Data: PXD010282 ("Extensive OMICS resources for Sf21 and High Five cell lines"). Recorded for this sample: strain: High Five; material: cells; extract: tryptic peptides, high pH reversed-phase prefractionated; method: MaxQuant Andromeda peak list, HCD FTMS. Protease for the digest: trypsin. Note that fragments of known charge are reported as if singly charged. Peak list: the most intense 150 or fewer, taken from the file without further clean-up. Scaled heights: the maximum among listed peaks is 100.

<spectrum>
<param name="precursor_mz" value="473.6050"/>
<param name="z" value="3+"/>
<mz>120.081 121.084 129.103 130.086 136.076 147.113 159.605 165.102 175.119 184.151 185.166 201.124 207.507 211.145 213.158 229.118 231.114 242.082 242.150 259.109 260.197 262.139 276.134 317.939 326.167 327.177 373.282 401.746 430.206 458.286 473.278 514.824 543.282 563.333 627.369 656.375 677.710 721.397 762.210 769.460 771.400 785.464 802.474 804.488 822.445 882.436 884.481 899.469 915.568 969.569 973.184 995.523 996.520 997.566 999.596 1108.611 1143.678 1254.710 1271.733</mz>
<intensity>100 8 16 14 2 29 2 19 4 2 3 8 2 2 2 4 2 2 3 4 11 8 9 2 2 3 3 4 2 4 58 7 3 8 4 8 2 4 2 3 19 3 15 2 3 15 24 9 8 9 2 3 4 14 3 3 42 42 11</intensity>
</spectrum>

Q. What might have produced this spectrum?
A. FQDLIGRTDLLK 0.99

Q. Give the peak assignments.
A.
120.081,imm. F
1254.710,y11-17
1143.678,y10
147.113,y1
129.103,y1-18
802.474,y7
130.086,y1-17
1271.733,y11
260.197,y2
276.134,b2
915.568,y8
121.084,imm. F 13C
563.333,y10-18(2+)
201.124,int(DL-28)
514.824,y9(2+)
259.109,b2-17
458.286,y8(2+)
229.118,int(DL)
627.369,y11-18(2+)
401.746,y7(2+)
373.282,y3
785.464,y7-17
430.206,int(GRTD)

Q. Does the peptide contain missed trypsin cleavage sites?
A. 1 missed, following R7.

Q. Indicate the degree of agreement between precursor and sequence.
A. Calculated m/z 473.6049 implies an error of +0.2 ppm.